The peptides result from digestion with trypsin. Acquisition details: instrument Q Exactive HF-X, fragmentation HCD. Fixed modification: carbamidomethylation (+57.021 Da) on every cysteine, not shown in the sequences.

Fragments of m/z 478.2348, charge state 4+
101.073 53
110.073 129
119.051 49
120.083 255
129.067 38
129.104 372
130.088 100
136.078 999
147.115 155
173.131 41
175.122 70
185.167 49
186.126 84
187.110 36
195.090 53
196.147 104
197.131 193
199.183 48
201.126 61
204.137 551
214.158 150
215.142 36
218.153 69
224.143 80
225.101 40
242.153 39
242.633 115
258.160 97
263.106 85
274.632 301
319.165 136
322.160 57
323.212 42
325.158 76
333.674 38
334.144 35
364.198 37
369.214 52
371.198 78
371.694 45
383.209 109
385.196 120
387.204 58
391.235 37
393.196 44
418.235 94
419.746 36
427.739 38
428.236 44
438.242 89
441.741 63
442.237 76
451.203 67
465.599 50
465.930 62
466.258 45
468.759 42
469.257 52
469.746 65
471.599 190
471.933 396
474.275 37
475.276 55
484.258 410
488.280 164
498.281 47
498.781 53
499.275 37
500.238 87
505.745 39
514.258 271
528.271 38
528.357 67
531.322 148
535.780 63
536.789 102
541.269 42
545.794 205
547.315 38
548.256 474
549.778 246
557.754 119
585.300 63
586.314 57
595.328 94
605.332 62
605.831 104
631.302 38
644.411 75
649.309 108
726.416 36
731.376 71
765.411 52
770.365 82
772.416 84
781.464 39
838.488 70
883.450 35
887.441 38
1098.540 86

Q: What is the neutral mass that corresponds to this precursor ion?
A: Applying (m/z − 1.00728) × 4 yields 1908.910 Da.

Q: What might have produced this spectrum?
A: KTHNQGVFDAYTPEM(+15.99)R (prob. 0.99)

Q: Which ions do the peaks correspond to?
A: 175.122: y1; 322.160: y2; 451.203: y3; 548.256: y4; 274.632: y4^2+; 649.309: y5; 325.158: y5^2+; 333.674: b6^2+; 765.411: b7; 383.209: b7^2+; 514.258: b9^2+; 1098.540: b10; 549.778: b10^2+; 631.302: b11^2+; 258.160: y2-CH4SO; 387.204: y3-CH4SO; 484.258: y4-CH4SO; 242.633: y4-CH4SO^2+; 505.745: b9-NH3^2+; 541.269: b10-NH3^2+; 334.144: internal-FDA; 101.073: immonium Q; 110.073: immonium H; 120.083: immonium F; 136.078: immonium Y

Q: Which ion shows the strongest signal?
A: The signal at m/z 136.078 is annotated immonium Y: the immonium ion of tyrosine.